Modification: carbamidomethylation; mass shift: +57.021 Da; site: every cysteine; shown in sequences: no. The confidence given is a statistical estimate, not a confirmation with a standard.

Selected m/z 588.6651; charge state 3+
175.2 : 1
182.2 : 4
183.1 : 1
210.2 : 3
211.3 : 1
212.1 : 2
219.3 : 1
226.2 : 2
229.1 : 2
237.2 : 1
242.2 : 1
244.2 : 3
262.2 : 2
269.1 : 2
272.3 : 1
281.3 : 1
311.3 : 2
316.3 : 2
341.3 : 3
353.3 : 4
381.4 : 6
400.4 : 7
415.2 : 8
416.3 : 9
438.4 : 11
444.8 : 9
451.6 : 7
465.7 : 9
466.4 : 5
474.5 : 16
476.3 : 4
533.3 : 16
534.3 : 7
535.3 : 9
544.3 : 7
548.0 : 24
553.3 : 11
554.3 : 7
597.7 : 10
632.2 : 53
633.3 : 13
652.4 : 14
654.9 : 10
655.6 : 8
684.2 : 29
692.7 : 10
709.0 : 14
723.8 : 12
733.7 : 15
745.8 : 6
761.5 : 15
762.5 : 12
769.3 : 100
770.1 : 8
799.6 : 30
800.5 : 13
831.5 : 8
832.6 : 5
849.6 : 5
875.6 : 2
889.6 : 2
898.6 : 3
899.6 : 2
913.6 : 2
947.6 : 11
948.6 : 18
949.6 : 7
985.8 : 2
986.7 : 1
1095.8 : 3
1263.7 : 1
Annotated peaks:
y2 244.2
y3 341.3
y4 438.4
y5 553.3
y6 652.4
y7 799.6
y7++ 400.4
y8 898.6
y12++ 684.2
y13++ 733.7
y14++ 769.3
y5-H2O 535.3
b2-H2O 210.2
b8-NH3 849.6
b9-H2O 947.6
b9-H2O++ 474.5
b10-H2O++ 548.0
b12-H2O++ 654.9
y7 iso1 800.5
y8 iso1 899.6
Best match: QVAVRPQSVFVS[+27.9949]PPPK
ID confidence: strong, 90%
Elemental formula: C81H130N22O22 | Calculated monoisotopic mass: 1762.9730 Da | Precursor error: +0.3 ppm | Share of listed intensity explained: 48% | Bond coverage: 10 of 15 | Protein: SH3 and PX domain-containing protein 2A (SH3PXD2A, Q5TCZ1) | Species: Homo sapiens | Neutral mass: 1762.973 Da | Stretches of unproven order: Q1-V2, R5-S8, P15-K16

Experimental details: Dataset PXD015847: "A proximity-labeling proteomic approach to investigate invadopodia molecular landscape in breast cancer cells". The sample was prepared from Homo sapiens. The enzyme used for digestion was trypsin. Recorded on LTQ Orbitrap Velos. Fragment masses are of low resolution, good to about 0.5 m/z.